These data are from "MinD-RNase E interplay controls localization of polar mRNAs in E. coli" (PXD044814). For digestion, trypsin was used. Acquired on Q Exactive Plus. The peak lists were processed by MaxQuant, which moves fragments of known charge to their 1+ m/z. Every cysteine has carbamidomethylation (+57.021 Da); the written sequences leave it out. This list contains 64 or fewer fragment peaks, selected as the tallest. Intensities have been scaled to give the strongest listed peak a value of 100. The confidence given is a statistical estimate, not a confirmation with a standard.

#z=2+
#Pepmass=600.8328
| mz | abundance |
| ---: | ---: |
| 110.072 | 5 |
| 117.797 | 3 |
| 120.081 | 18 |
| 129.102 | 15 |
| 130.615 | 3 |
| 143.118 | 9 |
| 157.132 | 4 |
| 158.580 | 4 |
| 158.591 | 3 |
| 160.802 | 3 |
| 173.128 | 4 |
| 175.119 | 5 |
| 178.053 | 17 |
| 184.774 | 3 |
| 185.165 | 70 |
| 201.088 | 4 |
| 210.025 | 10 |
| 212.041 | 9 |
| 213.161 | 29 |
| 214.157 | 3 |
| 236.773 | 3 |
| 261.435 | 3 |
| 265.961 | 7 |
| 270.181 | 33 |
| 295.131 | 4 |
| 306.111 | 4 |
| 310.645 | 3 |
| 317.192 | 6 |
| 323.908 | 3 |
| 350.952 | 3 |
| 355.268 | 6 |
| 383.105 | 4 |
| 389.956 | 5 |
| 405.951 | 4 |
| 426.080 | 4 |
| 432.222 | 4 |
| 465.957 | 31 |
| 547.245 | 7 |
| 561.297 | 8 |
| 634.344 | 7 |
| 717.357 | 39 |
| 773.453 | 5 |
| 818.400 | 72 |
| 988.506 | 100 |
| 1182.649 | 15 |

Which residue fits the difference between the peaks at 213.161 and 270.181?
The match is glycine (G): gap 57.020, residue mass 57.021.

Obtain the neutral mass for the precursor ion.
First m/z − 1.00728, then × 2: 1199.651 Da.

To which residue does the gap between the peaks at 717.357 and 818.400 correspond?
The spacing comes out at 101.043. That corresponds to threonine (T), residue mass 101.048.

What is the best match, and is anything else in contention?
LVGLTGIDDAAR (confident, 99%)

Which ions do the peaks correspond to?
y1 (175.119), a2 (185.165), b2 (213.161), b3 (270.181), y3 (317.192), y4 (432.222), y5 (547.245), y7 (717.357), y8 (818.400), y10 (988.506)